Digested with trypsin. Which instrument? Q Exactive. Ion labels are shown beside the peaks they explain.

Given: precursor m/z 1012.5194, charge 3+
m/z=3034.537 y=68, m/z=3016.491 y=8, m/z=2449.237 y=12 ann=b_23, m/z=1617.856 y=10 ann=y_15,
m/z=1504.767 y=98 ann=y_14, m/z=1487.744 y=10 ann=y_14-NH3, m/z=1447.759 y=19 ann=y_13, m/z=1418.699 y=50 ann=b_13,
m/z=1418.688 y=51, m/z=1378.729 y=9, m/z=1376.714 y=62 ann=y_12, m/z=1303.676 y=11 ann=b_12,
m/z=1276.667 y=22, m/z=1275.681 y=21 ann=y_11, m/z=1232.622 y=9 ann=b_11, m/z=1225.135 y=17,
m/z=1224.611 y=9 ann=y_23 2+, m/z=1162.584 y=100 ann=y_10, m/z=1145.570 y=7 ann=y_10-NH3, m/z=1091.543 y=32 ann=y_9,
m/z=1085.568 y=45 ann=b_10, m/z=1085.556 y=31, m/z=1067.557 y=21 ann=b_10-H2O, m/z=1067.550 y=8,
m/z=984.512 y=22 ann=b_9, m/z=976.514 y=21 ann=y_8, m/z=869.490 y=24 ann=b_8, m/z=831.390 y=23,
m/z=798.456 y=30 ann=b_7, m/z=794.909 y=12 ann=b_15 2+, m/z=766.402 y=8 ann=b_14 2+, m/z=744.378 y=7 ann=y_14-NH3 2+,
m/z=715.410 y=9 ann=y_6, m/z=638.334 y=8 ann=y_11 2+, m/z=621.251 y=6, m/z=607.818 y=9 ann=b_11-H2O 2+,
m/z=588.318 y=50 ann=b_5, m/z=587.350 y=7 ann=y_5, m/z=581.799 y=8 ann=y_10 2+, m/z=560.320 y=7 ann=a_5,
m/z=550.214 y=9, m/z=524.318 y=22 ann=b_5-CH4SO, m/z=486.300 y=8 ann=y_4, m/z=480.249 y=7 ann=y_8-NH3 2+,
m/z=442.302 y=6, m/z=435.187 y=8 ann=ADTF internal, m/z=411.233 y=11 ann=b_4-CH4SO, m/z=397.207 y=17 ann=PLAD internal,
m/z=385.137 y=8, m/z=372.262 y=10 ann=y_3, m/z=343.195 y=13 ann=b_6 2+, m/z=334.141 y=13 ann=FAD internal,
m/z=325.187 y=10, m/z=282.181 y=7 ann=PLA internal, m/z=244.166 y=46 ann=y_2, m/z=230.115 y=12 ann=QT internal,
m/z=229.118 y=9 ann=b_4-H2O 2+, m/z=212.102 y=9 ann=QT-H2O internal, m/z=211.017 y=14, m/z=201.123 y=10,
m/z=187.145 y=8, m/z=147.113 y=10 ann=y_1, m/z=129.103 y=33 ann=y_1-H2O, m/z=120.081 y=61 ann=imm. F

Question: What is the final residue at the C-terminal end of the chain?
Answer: The residue is lysine (K).

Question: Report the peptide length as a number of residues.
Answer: It contains 28 residues.

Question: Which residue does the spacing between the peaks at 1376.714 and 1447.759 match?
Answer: Peak-to-peak difference 71.045; matches alanine (A), residue mass 71.037.

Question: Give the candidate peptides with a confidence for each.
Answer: KAQM[Oxidation]LPLADTFADIGATIADNFQTNKPK
P(correct): 0.99

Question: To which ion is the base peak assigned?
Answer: The ion y_10 accounts for m/z 1162.584: the last 10 residues (ADNFQTNKPK), charge 1+.

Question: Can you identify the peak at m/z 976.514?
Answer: m/z 976.514 is labelled y_8, which refers to the last 8 residues (NFQTNKPK), charge 1+.

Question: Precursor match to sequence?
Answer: Theoretical m/z 1012.5217; mass error -2.3 ppm.